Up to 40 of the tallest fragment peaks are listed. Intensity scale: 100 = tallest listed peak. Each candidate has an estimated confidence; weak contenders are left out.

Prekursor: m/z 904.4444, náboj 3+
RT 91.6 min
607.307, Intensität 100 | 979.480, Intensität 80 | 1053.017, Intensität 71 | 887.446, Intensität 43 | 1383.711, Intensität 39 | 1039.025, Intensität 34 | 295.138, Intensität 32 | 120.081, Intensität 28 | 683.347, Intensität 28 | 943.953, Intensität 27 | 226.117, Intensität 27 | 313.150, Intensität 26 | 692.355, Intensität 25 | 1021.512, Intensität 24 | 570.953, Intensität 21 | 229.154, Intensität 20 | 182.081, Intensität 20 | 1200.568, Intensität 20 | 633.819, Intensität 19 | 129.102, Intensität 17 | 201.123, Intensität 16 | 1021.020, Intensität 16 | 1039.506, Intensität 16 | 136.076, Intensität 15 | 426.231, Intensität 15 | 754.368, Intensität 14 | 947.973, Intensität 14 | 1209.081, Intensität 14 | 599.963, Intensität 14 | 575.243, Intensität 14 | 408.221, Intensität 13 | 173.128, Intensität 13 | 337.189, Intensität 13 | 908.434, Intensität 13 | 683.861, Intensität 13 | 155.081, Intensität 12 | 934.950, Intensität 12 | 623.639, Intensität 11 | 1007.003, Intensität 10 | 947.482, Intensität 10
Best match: YRPSFVHPGAATVPTM(+15.99)SAAFPGASLY 90%
Calculated monoisotopic mass: 2710.3214 Da; Precursor mass error: -3.7 ppm; Protein match: DAZ-associated protein 2 (DAZAP2, Q15038); Measured neutral mass: 2710.311 Da
Matched peaks:
607.307, Intensität 100 "y6" | 979.480, Intensität 80 "b19^2" | 1053.017, Intensität 71 "b20^2" | 887.446, Intensität 43 "b7" | 1383.711, Intensität 39 "b13" | 1039.025, Intensität 34 "?" | 295.138, Intensität 32 "?" | 120.081, Intensität 28 "immonium F" | 683.347, Intensität 28 "b13-H2O^2" | 943.953, Intensität 27 "b18^2" | 226.117, Intensität 27 "internal-PGA" | 313.150, Intensität 26 "internal-PGAS" | 692.355, Intensität 25 "b13^2" | 1021.512, Intensität 24 "?" | 570.953, Intensität 21 "?" | 229.154, Intensität 20 "?" | 182.081, Intensität 20 "y1" | 1200.568, Intensität 20 "b24-NH3^2" | 633.819, Intensität 19 "b12-H2O^2" | 129.102, Intensität 17 "?" | 201.123, Intensität 16 "internal-TV" | 1021.020, Intensität 16 "?" | 1039.506, Intensität 16 "?" | 136.076, Intensität 15 "immonium Y" | 426.231, Intensität 15 "internal-PGASL" | 754.368, Intensität 14 "y7" | 947.973, Intensität 14 "?" | 1209.081, Intensität 14 "b24^2" | 599.963, Intensität 14 "?" | 575.243, Intensität 14 "internal-PTM(+15.99)SAA" | 408.221, Intensität 13 "?" | 173.128, Intensität 13 "internal-TV-CO" | 337.189, Intensität 13 "?" | 908.434, Intensität 13 "b17^2" | 683.861, Intensität 13 "b13-NH3^2" | 155.081, Intensität 12 "internal-PG" | 934.950, Intensität 12 "b18-H2O^2" | 623.639, Intensität 11 "?" | 1007.003, Intensität 10 "?" | 947.482, Intensität 10 "?"

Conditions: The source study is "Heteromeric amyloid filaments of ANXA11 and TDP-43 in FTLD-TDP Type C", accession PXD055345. Species of origin: Homo sapiens. Sample details: material: prefrontal cortex, sarkosyl-insoluble filament extract; clinical group: FTLD-TDP type C; extract: sarkosyl-insoluble, chymotrypsin digest; fraction: 5. Proteins were cut into peptides with chymotrypsin. Spectra from Q Exactive Plus, fragmentation method HCD.